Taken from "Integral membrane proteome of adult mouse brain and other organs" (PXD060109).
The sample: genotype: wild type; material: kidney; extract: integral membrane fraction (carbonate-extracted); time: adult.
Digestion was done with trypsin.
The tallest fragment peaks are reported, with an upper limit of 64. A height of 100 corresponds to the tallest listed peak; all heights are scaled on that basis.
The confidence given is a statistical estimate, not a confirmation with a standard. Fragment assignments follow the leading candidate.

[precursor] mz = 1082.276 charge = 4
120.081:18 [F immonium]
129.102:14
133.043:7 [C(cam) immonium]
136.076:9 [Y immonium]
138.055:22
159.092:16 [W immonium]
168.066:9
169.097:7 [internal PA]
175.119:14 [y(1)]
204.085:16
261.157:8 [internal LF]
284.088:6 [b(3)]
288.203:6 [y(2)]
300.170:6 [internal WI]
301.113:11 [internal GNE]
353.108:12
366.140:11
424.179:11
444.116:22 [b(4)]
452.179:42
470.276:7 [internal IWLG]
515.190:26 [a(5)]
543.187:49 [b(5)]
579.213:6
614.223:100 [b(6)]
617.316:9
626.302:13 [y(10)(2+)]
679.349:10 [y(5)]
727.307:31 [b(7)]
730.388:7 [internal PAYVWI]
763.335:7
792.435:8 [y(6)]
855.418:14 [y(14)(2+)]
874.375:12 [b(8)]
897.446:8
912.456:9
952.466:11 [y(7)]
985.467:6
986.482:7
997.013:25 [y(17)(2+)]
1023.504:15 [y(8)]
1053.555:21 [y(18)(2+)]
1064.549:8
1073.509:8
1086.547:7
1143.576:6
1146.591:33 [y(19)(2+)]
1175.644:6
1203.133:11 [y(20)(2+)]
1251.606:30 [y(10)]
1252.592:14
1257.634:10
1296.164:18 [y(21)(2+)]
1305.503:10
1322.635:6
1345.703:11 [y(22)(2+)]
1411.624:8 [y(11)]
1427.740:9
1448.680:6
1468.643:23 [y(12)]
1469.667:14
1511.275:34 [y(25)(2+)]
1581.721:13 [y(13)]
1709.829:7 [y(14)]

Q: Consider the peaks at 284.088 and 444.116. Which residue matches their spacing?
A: Observed 160.028, residue mass 160.031, matched to cysteine (C) with carbamidomethylation.

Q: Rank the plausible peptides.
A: (pyro)-QGDC(cam)VALFMGNEPAYVWIWLGLLKLGC(cam)PMAC(cam)LNYNIR
Confidence in the match: 99%

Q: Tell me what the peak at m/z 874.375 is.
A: At m/z 874.375 the ion is b(8), which denotes the first 8 residues (QGDCVALF), charge 1+.

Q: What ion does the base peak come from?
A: What appears at m/z 614.223 is b(6), namely the first 6 residues (QGDCVA), charge 1+.

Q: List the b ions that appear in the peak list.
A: b3, b4, b5, b6, b7 and b8.